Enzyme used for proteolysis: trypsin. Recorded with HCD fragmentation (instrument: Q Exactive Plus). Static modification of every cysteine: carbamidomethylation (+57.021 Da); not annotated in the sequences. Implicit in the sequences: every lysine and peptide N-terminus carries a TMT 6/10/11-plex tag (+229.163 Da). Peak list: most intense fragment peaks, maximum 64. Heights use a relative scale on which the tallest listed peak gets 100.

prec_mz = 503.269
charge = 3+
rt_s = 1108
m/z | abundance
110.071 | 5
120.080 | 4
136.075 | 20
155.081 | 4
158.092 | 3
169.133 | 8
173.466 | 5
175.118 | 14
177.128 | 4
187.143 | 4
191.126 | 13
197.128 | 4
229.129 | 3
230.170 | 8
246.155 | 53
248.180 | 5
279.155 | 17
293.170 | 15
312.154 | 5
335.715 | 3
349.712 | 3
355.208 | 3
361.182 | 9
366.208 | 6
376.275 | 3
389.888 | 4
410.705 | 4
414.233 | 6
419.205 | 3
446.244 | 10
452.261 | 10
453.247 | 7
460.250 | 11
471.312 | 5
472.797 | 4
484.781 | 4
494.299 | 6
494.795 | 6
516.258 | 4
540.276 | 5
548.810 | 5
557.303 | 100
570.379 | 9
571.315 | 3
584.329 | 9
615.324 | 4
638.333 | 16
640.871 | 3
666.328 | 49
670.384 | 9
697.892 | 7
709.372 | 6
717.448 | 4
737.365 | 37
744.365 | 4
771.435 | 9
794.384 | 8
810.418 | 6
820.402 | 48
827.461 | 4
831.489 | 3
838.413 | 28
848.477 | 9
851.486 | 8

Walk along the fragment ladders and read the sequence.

The precursor ion at m/z 503.269 carries charge 3+, so its neutral mass is 1506.785 Da.

The y series is read from the C-terminus and starts from water plus a proton (19.018):
y1 175.118: +156.100 = R
y2 246.155: +71.037 = A
y3 361.182: +115.027 = D
y4 460.250: +99.068 = V
y5 557.303: +97.053 = P
y6 670.384: +113.081 = L/I
y7 771.435: +101.051 = T
Remainder from the last y ion to MH+: 736.36 = a stretch that the mass alone does not identify

Reading the b ions from the N-terminus, with a proton (1.007) as the start:
b2 446.244: +445.237 = a mass that would fit D + T, or E + S, after taking off the terminal +229.16
b4 666.328: +220.084 = a mass that would fit G + Y
b5 737.365: +71.037 = A
b6 838.413: +101.048 = T

These singly charged ions give only part of the sequence: {445.237}{220.084}ATLPVDAR. L stands for leucine or isoleucine, which have the same mass.

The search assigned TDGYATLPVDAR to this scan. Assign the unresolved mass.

- (tmt)-TD: calculated 445.238, observed 445.237
- GY: calculated 220.085, observed 220.084
Calculated mass 1506.788 Da; observed 1506.785 Da.

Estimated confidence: high, 99%
Annotation: Y immonium (136.075) | y(1)-17 (158.092) | int. PV-28 (169.133) | y(1) (175.118) | int. PV (197.128) | y(2)-17 (229.129) | cleaved tag (230.170) | y(2) (246.155) | y(5)^2+ (279.155) | int. PVD (312.154) | y(3) (361.182) | b(2) (446.244) | y(4) (460.250) | y(5)-17 (540.276) | y(5) (557.303) | a(4) (638.333) | b(4) (666.328) | y(6) (670.384) | a(5) (709.372) | b(5) (737.365) | y(7) (771.435) | a(6) (810.418) | b(6)-18 (820.402) | b(6) (838.413)